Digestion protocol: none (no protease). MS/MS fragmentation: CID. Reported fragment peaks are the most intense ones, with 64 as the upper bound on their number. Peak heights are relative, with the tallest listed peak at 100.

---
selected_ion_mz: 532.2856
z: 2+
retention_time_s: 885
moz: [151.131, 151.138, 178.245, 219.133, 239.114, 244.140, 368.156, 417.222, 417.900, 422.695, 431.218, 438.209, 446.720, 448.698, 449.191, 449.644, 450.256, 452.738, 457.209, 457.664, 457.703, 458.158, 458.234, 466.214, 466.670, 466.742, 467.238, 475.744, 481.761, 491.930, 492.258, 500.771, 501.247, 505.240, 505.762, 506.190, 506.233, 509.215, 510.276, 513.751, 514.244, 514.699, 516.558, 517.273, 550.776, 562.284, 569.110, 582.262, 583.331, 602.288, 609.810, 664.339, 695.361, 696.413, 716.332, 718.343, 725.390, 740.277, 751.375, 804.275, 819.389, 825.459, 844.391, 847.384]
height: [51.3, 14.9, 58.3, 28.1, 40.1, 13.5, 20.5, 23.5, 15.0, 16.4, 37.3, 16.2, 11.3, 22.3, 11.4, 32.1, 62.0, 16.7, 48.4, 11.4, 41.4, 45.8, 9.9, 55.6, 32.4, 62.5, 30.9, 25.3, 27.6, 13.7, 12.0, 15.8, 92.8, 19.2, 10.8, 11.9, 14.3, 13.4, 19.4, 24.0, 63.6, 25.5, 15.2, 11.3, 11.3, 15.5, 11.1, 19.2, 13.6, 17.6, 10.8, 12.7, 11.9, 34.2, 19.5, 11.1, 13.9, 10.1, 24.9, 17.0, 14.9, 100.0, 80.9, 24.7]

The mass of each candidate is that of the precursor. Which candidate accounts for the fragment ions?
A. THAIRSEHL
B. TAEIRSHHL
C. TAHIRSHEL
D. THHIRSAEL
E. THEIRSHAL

Choose E, THEIRSHAL.

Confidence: very strong, 99%
Peak assignments: y7 825.459; b8 2+ 466.742; b2 239.114; b7 2+ 431.218; y6 696.413; y8 2+ 481.761; b3 368.156; y5 583.331
Looks chimeric with: SREQTNQSL/2 at m/z 531.76, with y2 219.133; b2 244.140; y5 562.284; b5 602.288; b6 716.332; y7 819.389; b7 844.391